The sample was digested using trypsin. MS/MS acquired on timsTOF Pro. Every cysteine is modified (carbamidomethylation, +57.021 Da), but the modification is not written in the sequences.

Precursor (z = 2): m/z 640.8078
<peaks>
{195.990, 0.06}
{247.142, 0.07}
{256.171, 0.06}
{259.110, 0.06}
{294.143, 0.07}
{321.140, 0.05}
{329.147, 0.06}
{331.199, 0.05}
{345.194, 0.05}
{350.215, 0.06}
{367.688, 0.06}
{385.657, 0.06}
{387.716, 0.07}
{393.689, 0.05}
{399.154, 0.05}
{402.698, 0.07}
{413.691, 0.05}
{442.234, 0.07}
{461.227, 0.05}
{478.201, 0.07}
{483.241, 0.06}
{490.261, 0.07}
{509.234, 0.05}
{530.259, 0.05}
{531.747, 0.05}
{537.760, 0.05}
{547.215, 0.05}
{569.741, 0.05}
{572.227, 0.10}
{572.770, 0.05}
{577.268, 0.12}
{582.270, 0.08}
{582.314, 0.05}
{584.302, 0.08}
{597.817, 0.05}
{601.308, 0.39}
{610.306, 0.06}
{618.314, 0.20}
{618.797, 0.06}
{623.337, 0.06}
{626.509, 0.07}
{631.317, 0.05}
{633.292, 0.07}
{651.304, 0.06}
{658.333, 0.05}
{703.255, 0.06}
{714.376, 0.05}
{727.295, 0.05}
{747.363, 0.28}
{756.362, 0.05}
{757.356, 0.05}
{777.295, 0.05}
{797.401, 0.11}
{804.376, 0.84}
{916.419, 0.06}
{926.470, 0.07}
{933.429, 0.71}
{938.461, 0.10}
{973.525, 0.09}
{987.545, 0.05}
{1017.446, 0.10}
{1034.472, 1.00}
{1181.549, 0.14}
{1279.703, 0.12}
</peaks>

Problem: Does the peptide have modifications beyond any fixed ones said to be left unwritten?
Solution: No.

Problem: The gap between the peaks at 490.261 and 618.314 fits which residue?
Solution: Here the gap is 128.053, a match for glutamine (Q) with its residue mass of 128.059.

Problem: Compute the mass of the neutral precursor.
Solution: 1279.601 Da. Working: subtract the proton mass 1.00728 from the m/z, then multiply by 2.

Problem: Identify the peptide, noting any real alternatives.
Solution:
1. VFTEGEQSLDR - very high

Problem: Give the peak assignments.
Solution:
- y9, 1034.472
- y7, 804.376
- y8, 933.429
- y6, 747.363
- y5, 618.314
- y10, 1181.549
- y9-NH3, 1017.446
- y10-H2O^2, 582.270
- y4, 490.261
- b2, 247.142
- y7^2, 402.698
- y8-NH3, 916.419
- y9-NH3^2, 509.234
- y7-H2O^2, 393.689

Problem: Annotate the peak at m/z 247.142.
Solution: m/z 247.142 is b2: the first 2 residues (VF), charge 1+.

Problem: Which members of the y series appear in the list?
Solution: y4, y5, y6, y7, y8, y9 and y10.

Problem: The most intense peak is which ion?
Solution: mz=1034.472; ion=y9; description=the last 9 residues (TEGEQSLDR), charge 1+

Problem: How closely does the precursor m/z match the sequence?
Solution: The expected m/z is 640.8095, making the error -2.7 ppm.